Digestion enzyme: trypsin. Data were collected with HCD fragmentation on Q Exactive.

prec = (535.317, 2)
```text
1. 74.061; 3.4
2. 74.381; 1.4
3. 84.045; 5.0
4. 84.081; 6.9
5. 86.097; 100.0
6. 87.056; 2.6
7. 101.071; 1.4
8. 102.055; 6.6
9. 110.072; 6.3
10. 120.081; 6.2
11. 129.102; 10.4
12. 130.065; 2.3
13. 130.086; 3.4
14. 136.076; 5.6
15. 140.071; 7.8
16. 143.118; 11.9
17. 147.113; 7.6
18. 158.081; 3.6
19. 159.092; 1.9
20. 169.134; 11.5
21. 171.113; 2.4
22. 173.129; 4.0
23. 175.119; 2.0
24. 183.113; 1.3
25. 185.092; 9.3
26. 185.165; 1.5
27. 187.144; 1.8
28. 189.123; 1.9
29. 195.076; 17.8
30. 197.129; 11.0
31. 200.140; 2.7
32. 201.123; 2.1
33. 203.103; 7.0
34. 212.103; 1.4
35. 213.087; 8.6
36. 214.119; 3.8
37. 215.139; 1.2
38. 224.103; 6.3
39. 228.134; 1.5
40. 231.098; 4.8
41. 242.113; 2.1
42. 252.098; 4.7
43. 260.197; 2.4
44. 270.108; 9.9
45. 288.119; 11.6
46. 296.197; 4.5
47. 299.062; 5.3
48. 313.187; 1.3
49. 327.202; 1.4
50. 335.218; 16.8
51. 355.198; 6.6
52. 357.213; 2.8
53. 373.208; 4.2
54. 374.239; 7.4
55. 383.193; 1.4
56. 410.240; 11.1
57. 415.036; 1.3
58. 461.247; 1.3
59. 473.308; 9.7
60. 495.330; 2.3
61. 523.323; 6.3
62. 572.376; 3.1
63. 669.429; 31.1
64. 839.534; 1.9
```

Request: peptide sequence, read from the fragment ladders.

The precursor at m/z 535.317 with charge 2+ has a neutral mass of 1068.619 Da.

y ions: C-terminus first, starting mass water plus a proton (19.018):
y1 147.113: +128.095 = K
y2 260.197: +113.084 = L/I
y3 374.239: +114.042 = N
y4 473.308: +99.069 = V
y5 572.376: +99.068 = V
y6 669.429: +97.053 = P
y8 839.534: +170.105 = maybe A + V, or G + L/I; order not shown
What remains between the final y ion and the whole peptide (MH+)? 230.09 = maybe E + T, or M + V; order not shown

With a proton (1.007) as the starting point, the b ladder from the N-terminus reads:
b2 231.098: +230.091 = maybe E + T, or M + V; order not shown
b3 288.119: +57.021 = G

The complement of y 669.429 lies 113.09 from b 288.119: L/I

So far the sequence reads [230.091]GLPVVNLK, with masses in place of the unread parts. I and L are not distinguished.

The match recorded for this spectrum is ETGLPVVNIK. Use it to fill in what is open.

Gap 230.091 -> ET (230.090)
Its calculated mass is 1068.618 Da, and the precursor gives 1068.619.

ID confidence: firm, 99%
Interpreted peaks: 74.061 imm(T), 84.045 imm(E-H2O), 84.081 imm(K-NH3), 86.097 imm(L/I), 87.056 imm(N), 102.055 a1, 129.102 y1-H2O, 130.086 y1-NH3, 143.118 internal-GL-CO, 147.113 y1, 169.134 internal-PV-CO, 171.113 internal-GL, 197.129 internal-PV, 200.140 internal-NI-CO, 203.103 a2, 213.087 b2-H2O, 214.119 internal-VN, 228.134 internal-NI, 231.098 b2, 260.197 y2, 270.108 b3-H2O, 288.119 b3, 296.197 internal-PVV, 313.187 internal-VVN, 327.202 internal-VNI, 335.218 y6++, 357.213 y3-NH3, 374.239 y3, 383.193 b4-H2O, 410.240 internal-PVVN, 473.308 y4, 523.323 internal-PVVNI, 572.376 y5, 669.429 y6, 839.534 y8